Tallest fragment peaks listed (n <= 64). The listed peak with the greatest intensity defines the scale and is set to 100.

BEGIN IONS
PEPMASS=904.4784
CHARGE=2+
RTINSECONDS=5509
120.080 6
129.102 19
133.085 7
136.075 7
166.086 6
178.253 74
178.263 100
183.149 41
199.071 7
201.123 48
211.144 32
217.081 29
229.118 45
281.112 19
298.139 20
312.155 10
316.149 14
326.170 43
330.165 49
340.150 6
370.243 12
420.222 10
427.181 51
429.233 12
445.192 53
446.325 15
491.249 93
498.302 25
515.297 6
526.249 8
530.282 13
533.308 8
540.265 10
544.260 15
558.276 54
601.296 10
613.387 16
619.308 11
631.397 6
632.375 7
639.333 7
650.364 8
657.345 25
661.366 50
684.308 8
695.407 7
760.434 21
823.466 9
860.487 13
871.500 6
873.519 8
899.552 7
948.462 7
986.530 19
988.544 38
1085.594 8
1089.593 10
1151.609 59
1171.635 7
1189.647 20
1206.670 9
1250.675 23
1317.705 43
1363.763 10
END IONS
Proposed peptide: DISELVYGAKLQPLDF
Confidence in the match: 99%
Mods: none
Error: +1.0 ppm
Explained intensity: 66%
Cleavages seen: 11 of 15
Order taken from the database: D1-I2, G8-A9, K10-L11, P13-L14
Fragment annotation: 120.08: imm(F) | 136.08: imm(Y) | 166.09: y1+ | 183.15: internal-PL-CO | 199.07: internal-SE-H2O | 201.12: a2+ | 211.14: internal-PL | 217.08: internal-SE | 229.12: b2+ | 281.11: y2+ | 298.14: b3-H2O+ | 312.16: internal-ISE-H2O | 316.15: b3+ | 326.17: internal-PLD | 330.17: internal-ISE | 370.24: internal-KLQ | 420.22: internal-YGAK | 427.18: b4-H2O+ | 429.23: internal-SELV | 445.19: b4+ | 491.25: y4+ | 530.28: a5+ | 540.27: b5-H2O+ | 558.28: b5+ | 601.30: y5-H2O+ | 619.31: y5+ | 639.33: b6-H2O+ | 657.35: b6+ | 860.49: y7+ | 948.46: b9+ | 988.54: y9+ | 1151.61: y10+ | 1171.64: b11-H2O+ | 1189.65: b11+ | 1250.68: y11+ | 1317.71: b12+ | 1363.76: y12+

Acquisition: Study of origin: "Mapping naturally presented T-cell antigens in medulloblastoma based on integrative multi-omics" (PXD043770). Sample source (organism): Homo sapiens. Recorded for this sample: material: brain tumor tissue; clinical group: medulloblastoma; extract: HLA class II immunoprecipitation (Tü39 and L243). Digestion enzyme: none used. Note that the data were acquired on Orbitrap Fusion Lumos with HCD fragmentation.